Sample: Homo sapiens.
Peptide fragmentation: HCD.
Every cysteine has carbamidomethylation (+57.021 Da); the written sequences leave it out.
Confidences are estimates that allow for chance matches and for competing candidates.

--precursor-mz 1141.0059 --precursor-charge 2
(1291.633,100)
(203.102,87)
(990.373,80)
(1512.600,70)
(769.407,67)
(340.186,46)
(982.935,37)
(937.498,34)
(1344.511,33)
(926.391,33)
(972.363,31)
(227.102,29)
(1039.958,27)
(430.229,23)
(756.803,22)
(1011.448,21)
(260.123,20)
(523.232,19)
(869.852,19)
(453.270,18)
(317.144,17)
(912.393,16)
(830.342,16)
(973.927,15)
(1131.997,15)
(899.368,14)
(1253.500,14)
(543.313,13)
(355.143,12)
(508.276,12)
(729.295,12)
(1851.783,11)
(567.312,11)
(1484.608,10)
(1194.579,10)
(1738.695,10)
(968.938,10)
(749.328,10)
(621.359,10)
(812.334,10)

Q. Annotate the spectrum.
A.
- 203.102: y2
- 227.102: int(PE)
- 260.123: y3
- 317.144: y4
- 340.186: int(PEL)
- 355.143: int(CPP)
- 430.229: y5
- 453.270: int(PELL)
- 508.276: int(PAPEL)
- 523.232: int(PPCPA)
- 543.313: y6
- 567.312: int(PELLGG)
- 621.359: int(PAPELL)
- 729.295: b6
- 756.803: b13 2+
- 769.407: y8
- 812.334: b7-H2O
- 830.342: b7
- 869.852: b15 2+
- 926.391: b16 2+
- 937.498: y10
- 972.363: b8-H2O
- 973.927: b17-H2O 2+
- 982.935: b17 2+
- 990.373: b8
- 1011.448: b18 2+
- 1039.958: b19 2+
- 1131.997: p-H2O 2+
- 1194.579: y12
- 1291.633: y13
- 1344.511: b11
- 1484.608: a13
- 1512.600: b13
- 1738.695: b15
- 1851.783: b16

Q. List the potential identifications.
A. {"SCDKTHTCPPCPAPELLGGPS": "secure"}

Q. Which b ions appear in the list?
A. b6, b7, b8, b11, b13, b15, b16, b17, b18 and b19.